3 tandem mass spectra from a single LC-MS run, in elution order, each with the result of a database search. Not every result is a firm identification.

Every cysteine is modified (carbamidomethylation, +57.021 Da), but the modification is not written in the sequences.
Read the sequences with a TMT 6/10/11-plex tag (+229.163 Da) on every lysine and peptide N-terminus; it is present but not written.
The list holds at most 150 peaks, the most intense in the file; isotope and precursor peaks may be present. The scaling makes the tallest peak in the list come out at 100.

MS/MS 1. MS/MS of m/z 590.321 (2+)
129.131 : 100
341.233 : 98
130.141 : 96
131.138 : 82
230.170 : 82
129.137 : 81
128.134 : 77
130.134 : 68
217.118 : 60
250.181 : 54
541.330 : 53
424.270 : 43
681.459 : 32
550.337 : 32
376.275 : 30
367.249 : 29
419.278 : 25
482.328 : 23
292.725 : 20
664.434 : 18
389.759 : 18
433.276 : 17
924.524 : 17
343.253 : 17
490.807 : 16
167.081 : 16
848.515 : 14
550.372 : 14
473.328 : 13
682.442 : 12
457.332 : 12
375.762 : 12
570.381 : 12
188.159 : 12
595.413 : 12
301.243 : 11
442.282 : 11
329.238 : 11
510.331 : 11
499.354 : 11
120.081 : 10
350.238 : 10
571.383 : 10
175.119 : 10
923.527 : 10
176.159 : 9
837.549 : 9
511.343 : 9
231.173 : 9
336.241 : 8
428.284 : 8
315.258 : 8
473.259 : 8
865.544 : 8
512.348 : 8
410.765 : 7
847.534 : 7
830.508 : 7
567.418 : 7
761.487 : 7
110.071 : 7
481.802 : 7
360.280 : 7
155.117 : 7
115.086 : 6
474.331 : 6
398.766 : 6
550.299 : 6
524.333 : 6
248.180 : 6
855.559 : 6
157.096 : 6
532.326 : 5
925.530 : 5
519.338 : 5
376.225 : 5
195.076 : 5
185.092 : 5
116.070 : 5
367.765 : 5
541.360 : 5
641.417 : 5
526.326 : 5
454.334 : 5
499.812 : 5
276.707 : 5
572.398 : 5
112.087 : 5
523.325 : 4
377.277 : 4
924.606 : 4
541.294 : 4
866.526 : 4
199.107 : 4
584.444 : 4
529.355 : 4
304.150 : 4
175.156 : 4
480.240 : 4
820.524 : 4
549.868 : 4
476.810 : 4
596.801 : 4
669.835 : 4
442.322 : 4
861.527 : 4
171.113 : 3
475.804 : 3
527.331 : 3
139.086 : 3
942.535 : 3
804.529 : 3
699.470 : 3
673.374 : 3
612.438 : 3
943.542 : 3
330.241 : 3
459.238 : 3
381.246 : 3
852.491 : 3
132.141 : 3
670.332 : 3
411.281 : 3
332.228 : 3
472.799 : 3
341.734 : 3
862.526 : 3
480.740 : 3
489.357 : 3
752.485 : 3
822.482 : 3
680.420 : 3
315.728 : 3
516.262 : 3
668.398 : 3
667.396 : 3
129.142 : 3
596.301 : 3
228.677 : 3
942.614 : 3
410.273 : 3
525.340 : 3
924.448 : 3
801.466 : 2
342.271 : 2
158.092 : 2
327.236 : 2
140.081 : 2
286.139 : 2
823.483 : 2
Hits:
1. LRLSPS[Phospho]PT (confidence 85%)
2. LRLS[Phospho]PSPT (confidence 10%)
Theoretical neutral mass: 1178.6263 Da | Source protein: Prelamin-A/C (LMNA, P02545) | Precursor neutral mass: 1178.627 Da | Cleavage: one end was not made by the enzyme
Annotation, taking the likeliest candidate:
- 112.087: imm(R-17)
- 128.134: reporter ion
- 129.131: reporter ion
- 129.137: reporter ion
- 129.142: reporter ion
- 130.134: reporter ion
- 130.141: reporter ion
- 131.138: reporter ion
- 132.141: reporter ion iso1
- 199.107: y2-18
- 217.118: y2
- 230.170: intact tag
- 231.173: intact tag iso1
- 286.139: y3-98
- 315.258: a1
- 341.233: b4-18^2+
- 341.734: b4-18^2+ iso1
- 343.253: b1
- 350.238: b4^2+
- 389.759: b5-18^2+
- 398.766: b5^2+
- 433.276: b6-98^2+
- 473.259: b6-18^2+
- 481.802: b7-98^2+
- 482.328: b2-17
- 499.354: b2
- 541.330: p-98^2+
- 584.444: a3
- 595.413: b3-17
- 612.438: b3
- 681.459: b4-18
- 682.442: b4-17
- 699.470: b4
- 865.544: b6-98

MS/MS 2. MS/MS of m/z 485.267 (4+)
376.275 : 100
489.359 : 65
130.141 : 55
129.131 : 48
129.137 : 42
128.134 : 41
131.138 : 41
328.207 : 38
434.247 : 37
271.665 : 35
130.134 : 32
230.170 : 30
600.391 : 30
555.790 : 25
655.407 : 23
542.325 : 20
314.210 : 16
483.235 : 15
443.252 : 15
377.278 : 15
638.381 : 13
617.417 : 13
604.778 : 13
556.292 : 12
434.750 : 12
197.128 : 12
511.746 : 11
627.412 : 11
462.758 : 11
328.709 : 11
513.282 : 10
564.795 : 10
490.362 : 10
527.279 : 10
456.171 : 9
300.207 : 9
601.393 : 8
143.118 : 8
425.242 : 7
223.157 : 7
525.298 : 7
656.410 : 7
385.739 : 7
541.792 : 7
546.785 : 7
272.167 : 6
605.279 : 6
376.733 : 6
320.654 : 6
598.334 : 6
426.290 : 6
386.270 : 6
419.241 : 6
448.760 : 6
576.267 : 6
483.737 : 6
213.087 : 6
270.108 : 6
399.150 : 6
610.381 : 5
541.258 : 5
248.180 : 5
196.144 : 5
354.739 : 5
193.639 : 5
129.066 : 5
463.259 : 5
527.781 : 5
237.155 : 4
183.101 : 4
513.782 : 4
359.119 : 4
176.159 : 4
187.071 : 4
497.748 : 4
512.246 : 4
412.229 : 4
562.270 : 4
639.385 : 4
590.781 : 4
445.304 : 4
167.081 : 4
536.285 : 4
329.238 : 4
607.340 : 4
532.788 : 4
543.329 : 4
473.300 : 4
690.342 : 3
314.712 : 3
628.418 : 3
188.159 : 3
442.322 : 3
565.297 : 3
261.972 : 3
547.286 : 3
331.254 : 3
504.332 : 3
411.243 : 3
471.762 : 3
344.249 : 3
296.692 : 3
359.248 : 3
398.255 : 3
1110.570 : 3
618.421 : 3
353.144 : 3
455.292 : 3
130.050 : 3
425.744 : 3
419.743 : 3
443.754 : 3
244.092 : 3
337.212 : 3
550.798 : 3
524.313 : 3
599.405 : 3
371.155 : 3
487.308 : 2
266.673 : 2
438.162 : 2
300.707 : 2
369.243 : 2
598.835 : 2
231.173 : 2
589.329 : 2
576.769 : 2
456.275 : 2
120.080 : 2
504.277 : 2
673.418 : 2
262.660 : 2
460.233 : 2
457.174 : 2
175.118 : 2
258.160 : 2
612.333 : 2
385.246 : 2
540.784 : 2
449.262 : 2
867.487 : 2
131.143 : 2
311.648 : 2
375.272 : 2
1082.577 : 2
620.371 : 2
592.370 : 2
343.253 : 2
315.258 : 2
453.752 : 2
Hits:
1. RSS[Phospho]LPN[Deamidated]GEGLQLK (confidence 90%)
Theoretical neutral mass: 1937.0389 Da | Source protein: Protein phosphatase 1H (PPM1H, Q9ULR3) | Precursor neutral mass: 1937.039 Da
Annotation:
- 128.134: reporter ion
- 129.131: reporter ion
- 129.137: reporter ion
- 130.134: reporter ion
- 130.141: reporter ion
- 131.138: reporter ion
- 131.143: reporter ion
- 187.071: int. GE
- 193.639: b1^2+
- 213.087: int. PN[Deamidated]
- 230.170: intact tag
- 231.173: intact tag iso1
- 237.155: b2^2+
- 244.092: int. GEG
- 270.108: int. PN[Deamidated]G
- 271.665: b3-98^2+
- 272.167: b3-98^2+ iso1
- 311.648: b3-18^2+
- 320.654: b3^2+
- 328.207: b4-98^2+
- 328.709: b4-98^2+ iso1
- 359.119: int. N[Deamidated]GEG
- 359.248: y1-17
- 376.275: y1
- 376.733: b5-98^2+
- 377.278: y1 iso1
- 386.270: b1
- 399.150: int. PN[Deamidated]GE
- 434.247: b6-98^2+
- 434.750: b6-98^2+ iso1
- 445.304: a2
- 455.292: b2-18
- 456.171: int. PN[Deamidated]GEG
- 456.275: b2-17
- 457.174: int. PN[Deamidated]GEG iso1
- 462.758: b7-98^2+
- 463.259: b7-98^2+ iso1
- 473.300: b2
- 483.235: b6^2+
- 483.737: b6^2+ iso1
- 489.359: y2
- 490.362: y2 iso1
- 511.746: b7^2+
- 512.246: b7^2+ iso1
- 527.279: b8-98^2+
- 527.781: b8-98^2+ iso1
- 542.325: b3-98
- 543.329: b3-98 iso1
- 555.790: b9-98^2+
- 556.292: b9-98^2+ iso1
- 576.267: b8^2+
- 576.769: b8^2+ iso1
- 599.405: y3-18
- 600.391: y3-17
- 601.393: y3-17 iso1
- 604.778: b9^2+
- 605.279: b9^2+ iso1
- 612.333: b10-98^2+
- 617.417: y3
- 618.421: y3 iso1
- 655.407: b4-98
- 656.410: b4-98 iso1
- 867.487: b6-98
- 1110.570: b9-98

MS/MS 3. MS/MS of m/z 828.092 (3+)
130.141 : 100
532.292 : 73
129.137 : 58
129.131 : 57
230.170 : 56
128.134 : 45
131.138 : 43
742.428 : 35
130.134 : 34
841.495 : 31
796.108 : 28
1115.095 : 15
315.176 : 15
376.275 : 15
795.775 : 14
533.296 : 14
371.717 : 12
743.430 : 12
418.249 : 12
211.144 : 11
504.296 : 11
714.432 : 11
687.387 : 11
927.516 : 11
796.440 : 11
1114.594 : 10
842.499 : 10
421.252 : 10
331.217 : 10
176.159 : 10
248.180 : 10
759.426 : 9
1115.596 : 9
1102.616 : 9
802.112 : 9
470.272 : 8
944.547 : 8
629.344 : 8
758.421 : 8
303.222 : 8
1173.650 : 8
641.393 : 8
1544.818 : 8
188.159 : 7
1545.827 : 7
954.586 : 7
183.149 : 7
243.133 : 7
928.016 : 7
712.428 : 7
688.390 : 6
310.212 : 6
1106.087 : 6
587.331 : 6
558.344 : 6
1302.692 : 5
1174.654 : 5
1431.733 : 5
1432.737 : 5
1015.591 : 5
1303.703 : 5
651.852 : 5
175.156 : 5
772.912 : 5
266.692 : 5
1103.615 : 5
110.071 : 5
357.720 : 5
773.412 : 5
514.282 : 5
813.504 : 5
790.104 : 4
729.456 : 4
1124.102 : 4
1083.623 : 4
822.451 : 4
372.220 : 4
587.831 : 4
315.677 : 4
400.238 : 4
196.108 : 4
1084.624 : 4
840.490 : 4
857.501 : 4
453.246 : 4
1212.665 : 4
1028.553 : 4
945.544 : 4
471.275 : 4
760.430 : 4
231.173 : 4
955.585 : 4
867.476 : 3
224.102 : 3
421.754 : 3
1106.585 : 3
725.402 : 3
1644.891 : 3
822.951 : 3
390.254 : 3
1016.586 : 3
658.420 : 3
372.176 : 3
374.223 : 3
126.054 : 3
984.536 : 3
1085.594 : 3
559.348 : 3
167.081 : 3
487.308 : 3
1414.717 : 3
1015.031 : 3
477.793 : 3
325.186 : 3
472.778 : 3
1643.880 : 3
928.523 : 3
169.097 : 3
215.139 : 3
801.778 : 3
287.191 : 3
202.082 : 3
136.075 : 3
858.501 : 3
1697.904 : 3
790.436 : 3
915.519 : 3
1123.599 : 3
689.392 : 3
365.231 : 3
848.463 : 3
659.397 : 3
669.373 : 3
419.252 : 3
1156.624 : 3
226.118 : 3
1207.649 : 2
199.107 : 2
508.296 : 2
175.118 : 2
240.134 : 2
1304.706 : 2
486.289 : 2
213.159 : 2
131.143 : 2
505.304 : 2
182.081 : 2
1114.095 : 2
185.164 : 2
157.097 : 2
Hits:
1. TVQETRGTFY[Phospho]TTRQQK (confidence 15%)
2. GSLAEAVGSPPPAAT[Phospho]PTPTPPTR picked at isotope +1 (confidence 15%)
3. GSLAEAVGS[Phospho]PPPAATPTPTPPTR picked at isotope +1 (confidence 10%)
4. GSLAEAVGSPPPAATPT[Phospho]PTPPTR picked at isotope +1 (confidence 10%)
Precursor neutral mass: 2481.254 Da
Annotation, taking the likeliest candidate:
- 128.134: reporter ion
- 129.131: reporter ion
- 129.137: reporter ion
- 130.134: reporter ion
- 130.141: reporter ion
- 131.138: reporter ion
- 131.143: reporter ion
- 136.075: imm(Y)
- 230.170: intact tag
- 231.173: intact tag iso1
- 303.222: a1
- 331.217: b1
- 376.275: y1
- 472.778: b6^2+
- 487.308: y2-17
- 558.344: b3
- 559.348: b3 iso1
- 669.373: b4-18
- 687.387: b4
- 688.390: b4 iso1
- 689.392: b4 iso2
- 927.516: b6-17
- 928.523: b6-17 iso1
- 944.547: b6
- 945.544: b6 iso1
- 984.536: b7-17
- 1085.594: b8-17
- 1102.616: b8
- 1103.615: b8 iso1

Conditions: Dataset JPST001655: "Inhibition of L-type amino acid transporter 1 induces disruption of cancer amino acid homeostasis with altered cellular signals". Biological source: Homo sapiens. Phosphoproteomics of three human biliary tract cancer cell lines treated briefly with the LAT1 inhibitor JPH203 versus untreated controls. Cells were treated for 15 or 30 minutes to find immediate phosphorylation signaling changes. Sample conditions: material: biliary tract cancer cells; strain: KKU-100; time: 30 min; extract: Fe(III)-IMAC phosphopeptide enrichment. The protein sample was treated with trypsin for digestion. Tandem mass spectra were obtained on Q Exactive.